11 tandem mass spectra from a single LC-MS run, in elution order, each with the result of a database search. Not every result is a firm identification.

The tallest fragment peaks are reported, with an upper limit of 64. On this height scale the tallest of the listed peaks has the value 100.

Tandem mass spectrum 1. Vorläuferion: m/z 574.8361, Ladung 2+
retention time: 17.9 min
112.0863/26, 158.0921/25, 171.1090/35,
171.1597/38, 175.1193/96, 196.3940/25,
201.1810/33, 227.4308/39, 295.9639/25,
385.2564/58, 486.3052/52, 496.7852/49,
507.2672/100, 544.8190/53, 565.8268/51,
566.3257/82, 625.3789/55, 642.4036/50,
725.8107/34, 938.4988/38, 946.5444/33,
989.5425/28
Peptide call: no peptide assigned

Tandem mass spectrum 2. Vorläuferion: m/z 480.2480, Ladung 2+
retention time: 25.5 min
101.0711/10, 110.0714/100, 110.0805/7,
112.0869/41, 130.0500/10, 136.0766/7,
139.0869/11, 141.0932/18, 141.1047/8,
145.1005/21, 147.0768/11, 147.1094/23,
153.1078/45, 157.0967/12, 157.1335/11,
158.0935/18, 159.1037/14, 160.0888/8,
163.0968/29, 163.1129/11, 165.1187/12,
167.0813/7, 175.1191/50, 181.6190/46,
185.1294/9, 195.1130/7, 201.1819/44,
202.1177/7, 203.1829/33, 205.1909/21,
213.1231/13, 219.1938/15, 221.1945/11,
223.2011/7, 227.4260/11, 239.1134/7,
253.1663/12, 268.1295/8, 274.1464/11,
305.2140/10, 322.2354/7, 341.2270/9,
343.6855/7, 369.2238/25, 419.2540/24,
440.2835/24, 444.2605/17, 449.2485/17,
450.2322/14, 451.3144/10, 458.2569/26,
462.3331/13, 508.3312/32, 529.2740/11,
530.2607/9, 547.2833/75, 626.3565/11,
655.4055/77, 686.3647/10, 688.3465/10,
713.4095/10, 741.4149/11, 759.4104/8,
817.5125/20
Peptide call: none found

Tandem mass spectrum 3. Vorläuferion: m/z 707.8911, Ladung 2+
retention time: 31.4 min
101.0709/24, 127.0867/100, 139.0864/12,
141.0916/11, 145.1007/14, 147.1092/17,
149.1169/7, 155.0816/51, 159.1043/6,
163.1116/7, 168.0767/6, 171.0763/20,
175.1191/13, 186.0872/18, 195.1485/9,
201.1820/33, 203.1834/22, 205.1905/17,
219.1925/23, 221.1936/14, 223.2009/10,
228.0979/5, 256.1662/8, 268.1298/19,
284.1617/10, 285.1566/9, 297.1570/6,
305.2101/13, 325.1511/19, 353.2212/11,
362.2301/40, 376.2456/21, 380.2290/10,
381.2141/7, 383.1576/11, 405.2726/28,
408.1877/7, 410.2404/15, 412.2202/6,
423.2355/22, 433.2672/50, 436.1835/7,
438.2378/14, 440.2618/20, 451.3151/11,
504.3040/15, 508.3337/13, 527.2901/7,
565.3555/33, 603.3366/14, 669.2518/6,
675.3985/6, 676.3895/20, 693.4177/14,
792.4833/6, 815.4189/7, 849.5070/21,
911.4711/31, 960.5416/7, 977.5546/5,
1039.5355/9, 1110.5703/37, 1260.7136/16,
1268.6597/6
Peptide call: (+304.21)-AQPTWSPPAR (confidence 70%)
Peaks accounted for: y8 at 911.47, imm Q at 101.07, y4-NH3 at 423.24, b1 at 376.25, y4 at 440.26, b2 at 504.30, y1 at 175.12, whole tag at 305.21, y9 at 1039.54, y5 at 527.29

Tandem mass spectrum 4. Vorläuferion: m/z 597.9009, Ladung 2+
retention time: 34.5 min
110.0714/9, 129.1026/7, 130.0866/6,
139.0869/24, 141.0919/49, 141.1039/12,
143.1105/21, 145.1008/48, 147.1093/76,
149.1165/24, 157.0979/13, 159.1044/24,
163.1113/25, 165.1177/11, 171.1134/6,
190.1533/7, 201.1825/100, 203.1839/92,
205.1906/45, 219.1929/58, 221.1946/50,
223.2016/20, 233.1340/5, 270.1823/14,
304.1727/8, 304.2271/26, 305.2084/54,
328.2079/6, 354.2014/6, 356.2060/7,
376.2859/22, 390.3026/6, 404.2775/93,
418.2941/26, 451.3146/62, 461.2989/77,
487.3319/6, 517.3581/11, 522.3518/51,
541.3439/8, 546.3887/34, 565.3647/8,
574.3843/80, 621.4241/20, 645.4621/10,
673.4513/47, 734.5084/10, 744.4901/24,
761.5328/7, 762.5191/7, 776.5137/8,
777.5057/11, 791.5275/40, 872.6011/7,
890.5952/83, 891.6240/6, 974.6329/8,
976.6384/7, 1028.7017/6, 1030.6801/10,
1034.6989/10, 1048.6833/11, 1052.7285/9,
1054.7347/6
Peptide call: unassigned

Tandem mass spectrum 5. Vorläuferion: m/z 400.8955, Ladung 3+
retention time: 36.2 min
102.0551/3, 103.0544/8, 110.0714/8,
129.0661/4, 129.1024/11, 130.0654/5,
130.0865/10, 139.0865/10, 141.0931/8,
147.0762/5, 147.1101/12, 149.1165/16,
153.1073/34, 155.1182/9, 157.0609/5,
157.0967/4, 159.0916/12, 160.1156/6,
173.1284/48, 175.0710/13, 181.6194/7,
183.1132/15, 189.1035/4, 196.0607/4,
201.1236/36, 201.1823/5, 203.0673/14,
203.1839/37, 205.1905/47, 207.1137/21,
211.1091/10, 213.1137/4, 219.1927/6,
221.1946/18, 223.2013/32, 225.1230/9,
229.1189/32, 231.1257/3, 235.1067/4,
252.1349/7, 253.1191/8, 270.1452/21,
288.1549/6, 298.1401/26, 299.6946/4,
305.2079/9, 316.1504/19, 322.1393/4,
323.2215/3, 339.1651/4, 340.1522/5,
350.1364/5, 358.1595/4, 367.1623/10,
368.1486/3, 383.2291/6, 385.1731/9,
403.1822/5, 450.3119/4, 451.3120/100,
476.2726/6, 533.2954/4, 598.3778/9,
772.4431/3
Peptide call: unknown

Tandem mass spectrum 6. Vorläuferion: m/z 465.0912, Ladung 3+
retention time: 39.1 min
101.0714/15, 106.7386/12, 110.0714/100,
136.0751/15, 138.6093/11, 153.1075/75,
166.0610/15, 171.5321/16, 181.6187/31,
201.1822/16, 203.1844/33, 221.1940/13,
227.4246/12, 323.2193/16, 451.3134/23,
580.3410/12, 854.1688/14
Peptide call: unknown

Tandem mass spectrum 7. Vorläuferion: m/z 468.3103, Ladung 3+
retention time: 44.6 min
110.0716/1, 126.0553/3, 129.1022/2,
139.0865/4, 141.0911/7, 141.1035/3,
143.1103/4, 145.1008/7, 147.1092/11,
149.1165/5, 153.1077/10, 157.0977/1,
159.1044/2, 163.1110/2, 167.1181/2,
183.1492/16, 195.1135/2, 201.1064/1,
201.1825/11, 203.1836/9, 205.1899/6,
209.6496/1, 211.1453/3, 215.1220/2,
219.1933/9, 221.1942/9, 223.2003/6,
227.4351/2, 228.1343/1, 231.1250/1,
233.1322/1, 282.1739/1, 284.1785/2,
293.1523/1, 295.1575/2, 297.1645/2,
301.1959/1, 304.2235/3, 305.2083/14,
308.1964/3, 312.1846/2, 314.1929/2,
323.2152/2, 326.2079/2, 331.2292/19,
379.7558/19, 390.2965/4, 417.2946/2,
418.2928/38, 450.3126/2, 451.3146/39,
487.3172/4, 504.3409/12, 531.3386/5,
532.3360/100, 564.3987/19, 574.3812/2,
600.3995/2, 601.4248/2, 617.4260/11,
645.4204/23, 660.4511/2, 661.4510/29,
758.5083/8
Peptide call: (+304.21)-LNLPPLK(+304.21) (confidence 90%)
PTMs: an iTRAQ 8-plex tag on the N-terminus and an iTRAQ 8-plex tag on K7
Calculated monoisotopic mass: 1401.9169 Da
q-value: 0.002
Peaks accounted for: b2 at 532.34, y1 at 451.31, b1 at 418.29, y3 at 661.45, b3 at 645.42, y4 2+ at 379.76, y2 at 564.40, y3 2+ at 331.23, whole tag at 305.21, a2 at 504.34, a3 at 617.43, y4 at 758.51, a1 at 390.30, internal-LPP at 308.20, internal-PP at 195.11, internal-PP-CO at 167.12, internal-NL at 228.13

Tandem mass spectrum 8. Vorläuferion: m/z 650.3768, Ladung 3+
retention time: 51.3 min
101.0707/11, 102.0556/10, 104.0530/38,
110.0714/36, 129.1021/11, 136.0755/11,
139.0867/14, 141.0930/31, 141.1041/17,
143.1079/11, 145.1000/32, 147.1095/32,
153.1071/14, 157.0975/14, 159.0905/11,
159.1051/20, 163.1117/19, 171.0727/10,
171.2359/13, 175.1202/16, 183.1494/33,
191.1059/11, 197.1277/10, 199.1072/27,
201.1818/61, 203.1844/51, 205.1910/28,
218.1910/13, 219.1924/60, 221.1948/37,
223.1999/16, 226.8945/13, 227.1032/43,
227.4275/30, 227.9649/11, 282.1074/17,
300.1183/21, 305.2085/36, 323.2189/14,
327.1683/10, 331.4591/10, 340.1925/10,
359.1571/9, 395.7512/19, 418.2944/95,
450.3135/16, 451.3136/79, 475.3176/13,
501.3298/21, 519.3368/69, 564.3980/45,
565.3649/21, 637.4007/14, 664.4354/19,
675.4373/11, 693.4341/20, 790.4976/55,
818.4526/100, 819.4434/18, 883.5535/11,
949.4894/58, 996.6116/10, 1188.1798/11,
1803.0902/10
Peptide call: (+304.21)-LTPSDMPLPELK(+304.21) (confidence 99%)
PTMs: an iTRAQ 8-plex tag on the N-terminus and an iTRAQ 8-plex tag on K12
Calculated monoisotopic mass: 1948.1165 Da
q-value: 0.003
Peaks accounted for: b5 at 818.45, b1 at 418.29, y1 at 451.31, b2 at 519.34, b6 at 949.49, y4 at 790.50, y2 at 564.40, imm M at 104.05, whole tag at 305.21, b2-H2O at 501.33, internal-PSD at 300.12, y3 at 693.43, y4 2+ at 395.75, internal-PSD-H2O at 282.11, y3-H2O at 675.44, imm E at 102.06

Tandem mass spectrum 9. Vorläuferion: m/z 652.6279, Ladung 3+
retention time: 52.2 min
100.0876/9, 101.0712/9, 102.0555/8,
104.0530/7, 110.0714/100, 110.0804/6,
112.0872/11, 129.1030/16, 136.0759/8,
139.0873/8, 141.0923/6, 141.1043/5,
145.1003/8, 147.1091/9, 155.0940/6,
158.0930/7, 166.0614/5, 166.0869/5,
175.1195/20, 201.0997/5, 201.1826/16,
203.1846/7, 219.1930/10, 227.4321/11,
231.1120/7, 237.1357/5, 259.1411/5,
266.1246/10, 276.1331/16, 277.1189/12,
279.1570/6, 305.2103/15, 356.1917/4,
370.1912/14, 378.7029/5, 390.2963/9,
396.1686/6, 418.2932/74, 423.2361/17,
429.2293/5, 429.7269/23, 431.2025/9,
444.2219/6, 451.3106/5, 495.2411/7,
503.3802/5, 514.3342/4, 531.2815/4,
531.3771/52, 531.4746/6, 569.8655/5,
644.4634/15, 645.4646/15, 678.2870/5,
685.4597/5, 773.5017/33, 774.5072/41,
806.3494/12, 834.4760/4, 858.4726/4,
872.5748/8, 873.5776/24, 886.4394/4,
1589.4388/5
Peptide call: no reliable match

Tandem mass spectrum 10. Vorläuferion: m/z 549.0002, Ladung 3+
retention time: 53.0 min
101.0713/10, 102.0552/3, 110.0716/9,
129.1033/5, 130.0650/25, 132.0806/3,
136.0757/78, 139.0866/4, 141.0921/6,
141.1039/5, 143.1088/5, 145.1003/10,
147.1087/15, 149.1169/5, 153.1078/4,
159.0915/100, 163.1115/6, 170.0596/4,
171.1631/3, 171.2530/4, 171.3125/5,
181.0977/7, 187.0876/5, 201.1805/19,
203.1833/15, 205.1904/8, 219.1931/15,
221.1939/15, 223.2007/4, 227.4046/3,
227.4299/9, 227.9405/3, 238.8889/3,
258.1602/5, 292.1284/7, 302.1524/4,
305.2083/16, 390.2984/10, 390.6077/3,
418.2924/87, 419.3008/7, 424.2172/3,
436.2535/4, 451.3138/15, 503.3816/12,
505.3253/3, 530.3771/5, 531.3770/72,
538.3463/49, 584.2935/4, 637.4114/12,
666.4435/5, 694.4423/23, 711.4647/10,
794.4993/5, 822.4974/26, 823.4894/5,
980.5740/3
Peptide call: (+304.21)-LIYQWVSK(+304.21) (confidence 95%)
PTMs: an iTRAQ 8-plex tag on the N-terminus and an iTRAQ 8-plex tag on K8
Calculated monoisotopic mass: 1643.9860 Da
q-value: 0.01
Peaks accounted for: imm W at 159.09, b1 at 418.29, imm Y at 136.08, b2 at 531.38, y2 at 538.35, b4 at 822.50, b3 at 694.44, whole tag at 305.21, y1 at 451.31, y3 at 637.41, a2 at 503.38, a1 at 390.30, imm Q at 101.07, internal-YQ at 292.13, y4 at 823.49, a3 at 666.44, a4 at 794.50

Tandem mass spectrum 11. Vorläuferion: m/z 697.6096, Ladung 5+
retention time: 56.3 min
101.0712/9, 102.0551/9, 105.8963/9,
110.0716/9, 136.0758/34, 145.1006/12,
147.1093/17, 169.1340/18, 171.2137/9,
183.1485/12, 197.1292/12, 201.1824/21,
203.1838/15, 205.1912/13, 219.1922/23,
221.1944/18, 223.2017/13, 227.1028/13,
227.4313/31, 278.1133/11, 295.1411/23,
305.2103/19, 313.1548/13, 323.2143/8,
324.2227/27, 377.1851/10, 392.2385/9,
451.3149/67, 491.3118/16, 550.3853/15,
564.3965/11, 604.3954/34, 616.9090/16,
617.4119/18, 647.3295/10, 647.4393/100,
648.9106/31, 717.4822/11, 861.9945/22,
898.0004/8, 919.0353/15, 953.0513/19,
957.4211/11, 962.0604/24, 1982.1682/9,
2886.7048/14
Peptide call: (+304.21)-SVLLM(+15.99)K(+304.21)PEAELSPQSVYNLLPVK(+304.21) (confidence 90%)
PTMs: an iTRAQ 8-plex tag on the N-terminus, oxidation on M5, an iTRAQ 8-plex tag on K6 and an iTRAQ 8-plex tag on K23
Calculated monoisotopic mass: 3483.0190 Da
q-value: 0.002
Taxon: Capra hircus
Peaks accounted for: y3 at 647.44, y1 at 451.31, imm Y at 136.08, b3 at 604.40, b6 2+ at 648.91, y3 2+ at 324.22, b12 2+ at 962.06, b10 2+ at 861.99, whole tag at 305.21, b12-H2O 2+ at 953.05, internal-PV-CO at 169.13, b2 at 491.31, y2 at 550.39, internal-PE at 227.10, internal-PV at 197.13, b4 at 717.48, internal-YN at 278.11, b1 at 392.24, imm Q at 101.07, imm E at 102.06

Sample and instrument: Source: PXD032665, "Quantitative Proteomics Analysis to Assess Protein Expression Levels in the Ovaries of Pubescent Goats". The sample material stems from Capra hircus. The study compares ovarian protein abundance between prepubertal and pubertal goats of an indigenous breed to find proteins linked to puberty onset. Left ovaries from three prepubertal and three pubertal goats were labelled with iTRAQ, pooled and analysed together by LC-MS/MS. Sample conditions: strain: Anhui white goat; material: ovary; itraq mix: prepubertal and pubertal ovaries. Protein digestion was performed with trypsin. The data come from Q Exactive HF.